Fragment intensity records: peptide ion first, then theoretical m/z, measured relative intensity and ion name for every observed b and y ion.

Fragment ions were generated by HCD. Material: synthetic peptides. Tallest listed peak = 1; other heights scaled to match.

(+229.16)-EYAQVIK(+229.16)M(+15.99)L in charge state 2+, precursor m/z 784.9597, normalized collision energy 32
279.137 [0.02](y2) 359.213 [0.58](b1) 522.276 [0.33](b2)
593.313 [0.29](b3) 605.857 [0.01](y8++) 636.395 [0.20](y3)
645.895 [1.00](b7++) 719.412 [0.34](b8++) 721.372 [0.41](b4)
749.479 [0.21](y4) 820.440 [0.45](b5) 848.548 [0.10](y5)
933.524 [0.29](b6) 976.606 [0.08](y6) 1047.643 [0.09](y7)
1210.707 [0.12](y8) 1290.782 [0.01](b7)

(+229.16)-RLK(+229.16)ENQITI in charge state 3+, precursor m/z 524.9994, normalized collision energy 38
132.102 [0.15](y1) 193.639 [0.03](b1++) 233.150 [0.37](y2)
386.271 [0.01](b1) 428.810 [0.02](b3++) 493.332 [0.10](b4++)
550.353 [0.27](b5++) 594.363 [0.03](y8++) 614.382 [1.00](b6++)
670.924 [0.28](b7++) 721.448 [0.13](b8++)

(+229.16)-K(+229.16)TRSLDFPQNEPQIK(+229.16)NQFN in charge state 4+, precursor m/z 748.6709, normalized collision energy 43
133.061 [0.08](y1) 280.129 [0.04](y2) 387.245 [0.38](b6+++)
422.792 [0.03](b3++) 436.268 [0.10](b7+++) 466.308 [0.01](b4++)
468.619 [0.11](b8+++) 511.305 [0.09](b9+++) 522.850 [0.03](b5++)
549.319 [0.05](b10+++) 580.364 [1.00](b6++) 587.428 [0.02](b1)
592.333 [0.03](b11+++) 609.346 [0.01](y8++) 653.898 [0.23](b7++)
702.424 [0.07](b8++) 766.453 [0.14](b9++) 823.475 [0.11](b10++)
879.489 [0.08](y5) 887.996 [0.05](b11++) 992.573 [0.03](y6)
1000.552 [0.01](b13++) 1159.720 [0.05](b6) 1217.684 [0.03](y8)